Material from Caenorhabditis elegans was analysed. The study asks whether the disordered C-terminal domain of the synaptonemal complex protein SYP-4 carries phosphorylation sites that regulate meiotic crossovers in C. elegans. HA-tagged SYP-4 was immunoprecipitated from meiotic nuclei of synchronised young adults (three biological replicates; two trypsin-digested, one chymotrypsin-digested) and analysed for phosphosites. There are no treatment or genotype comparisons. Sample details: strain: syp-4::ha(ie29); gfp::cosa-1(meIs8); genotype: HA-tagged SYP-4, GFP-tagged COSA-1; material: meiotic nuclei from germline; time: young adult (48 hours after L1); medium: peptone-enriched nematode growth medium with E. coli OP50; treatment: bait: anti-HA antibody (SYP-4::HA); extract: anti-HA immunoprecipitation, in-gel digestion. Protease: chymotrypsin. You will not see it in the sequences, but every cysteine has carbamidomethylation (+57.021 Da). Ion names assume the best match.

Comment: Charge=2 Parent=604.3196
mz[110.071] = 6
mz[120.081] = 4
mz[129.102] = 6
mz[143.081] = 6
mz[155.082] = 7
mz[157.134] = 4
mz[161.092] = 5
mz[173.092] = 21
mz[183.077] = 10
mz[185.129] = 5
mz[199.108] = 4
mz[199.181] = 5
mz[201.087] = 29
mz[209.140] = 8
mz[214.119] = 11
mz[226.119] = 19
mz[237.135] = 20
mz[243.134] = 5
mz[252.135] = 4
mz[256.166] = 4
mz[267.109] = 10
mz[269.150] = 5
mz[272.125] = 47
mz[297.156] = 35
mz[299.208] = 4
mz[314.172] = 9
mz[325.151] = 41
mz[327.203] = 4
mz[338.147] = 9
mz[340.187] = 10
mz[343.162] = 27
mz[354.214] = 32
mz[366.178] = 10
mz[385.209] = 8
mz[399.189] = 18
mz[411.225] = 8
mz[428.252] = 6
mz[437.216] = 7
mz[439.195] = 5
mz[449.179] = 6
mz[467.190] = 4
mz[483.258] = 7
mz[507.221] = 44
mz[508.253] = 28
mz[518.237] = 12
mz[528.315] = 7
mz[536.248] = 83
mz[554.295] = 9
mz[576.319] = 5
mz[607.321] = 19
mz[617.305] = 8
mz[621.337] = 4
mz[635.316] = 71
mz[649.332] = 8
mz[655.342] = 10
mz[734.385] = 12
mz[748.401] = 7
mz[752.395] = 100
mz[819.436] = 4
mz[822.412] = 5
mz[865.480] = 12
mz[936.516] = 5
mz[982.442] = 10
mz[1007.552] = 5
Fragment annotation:
- 752.395: y7
- 536.248: internal PTAEH
- 635.316: internal PTAEHV
- 272.125: b3
- 325.151: b4-H2O
- 354.214: y3
- 201.087: b2
- 343.162: b4
- 173.092: a2
- 399.189: internal PTAE
- 734.385: y7-H2O
- 865.480: y8
- 214.119: internal AAA
- 655.342: y6
- 366.178: internal EHV
- 183.077: b2-H2O
- 554.295: y5
- 338.147: internal AEH
- 437.216: internal AEHV
- 483.258: y4
- 110.071: Imm-H
- 439.195: internal TAEH
- 936.516: y9
- 1007.552: y10
- 327.203: internal AAAL
- 256.166: internal AAL
First choice: EAAALPTAEHVV
Confidence in the match: confident
Alternative assignments: none
PTMs: none; Formula: C53H86N14O18; Monoisotopic mass: 1206.6245 Da; Intensity explained: 62%; Bond coverage: 8 of 11; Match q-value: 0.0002; Taxon: Caenorhabditis elegans; Cleavage: one end was not made by the enzyme; Order not shown by the fragments: E1-A2, H10-V12